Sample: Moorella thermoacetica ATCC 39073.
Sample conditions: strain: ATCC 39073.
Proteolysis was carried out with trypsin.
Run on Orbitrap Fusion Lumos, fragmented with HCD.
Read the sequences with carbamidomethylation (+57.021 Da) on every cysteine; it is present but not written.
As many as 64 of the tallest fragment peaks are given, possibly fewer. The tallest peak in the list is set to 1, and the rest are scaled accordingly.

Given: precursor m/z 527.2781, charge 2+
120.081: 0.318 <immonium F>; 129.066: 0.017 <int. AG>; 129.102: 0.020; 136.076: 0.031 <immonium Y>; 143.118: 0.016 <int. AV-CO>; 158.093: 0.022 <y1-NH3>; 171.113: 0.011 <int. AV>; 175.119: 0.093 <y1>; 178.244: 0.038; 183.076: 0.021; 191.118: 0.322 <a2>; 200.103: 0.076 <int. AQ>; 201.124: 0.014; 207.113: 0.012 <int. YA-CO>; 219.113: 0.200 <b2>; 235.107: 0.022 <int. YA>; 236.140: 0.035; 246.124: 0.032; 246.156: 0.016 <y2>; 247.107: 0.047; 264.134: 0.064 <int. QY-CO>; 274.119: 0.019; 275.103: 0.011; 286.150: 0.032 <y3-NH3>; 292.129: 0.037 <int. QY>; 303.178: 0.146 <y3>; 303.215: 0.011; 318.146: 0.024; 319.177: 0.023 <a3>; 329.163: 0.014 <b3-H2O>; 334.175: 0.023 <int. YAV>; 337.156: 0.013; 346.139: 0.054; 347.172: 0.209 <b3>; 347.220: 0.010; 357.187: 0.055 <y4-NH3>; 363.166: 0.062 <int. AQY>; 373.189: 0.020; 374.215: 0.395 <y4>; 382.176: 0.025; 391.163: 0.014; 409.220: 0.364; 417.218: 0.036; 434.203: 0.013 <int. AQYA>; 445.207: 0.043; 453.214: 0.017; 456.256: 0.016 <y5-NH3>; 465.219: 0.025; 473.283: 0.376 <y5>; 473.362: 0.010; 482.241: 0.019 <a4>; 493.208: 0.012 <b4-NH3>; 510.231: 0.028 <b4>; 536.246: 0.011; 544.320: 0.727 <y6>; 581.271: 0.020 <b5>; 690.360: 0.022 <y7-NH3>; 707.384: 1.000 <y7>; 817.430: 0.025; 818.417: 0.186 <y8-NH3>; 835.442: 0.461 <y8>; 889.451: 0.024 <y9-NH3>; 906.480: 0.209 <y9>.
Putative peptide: FAQYAVAGAR, probability 99%
Calculated mass: 1052.5403 Da
Explained intensity: 85%
Cleavages seen: 9 of 9
Precursor neutral mass: 1052.542 Da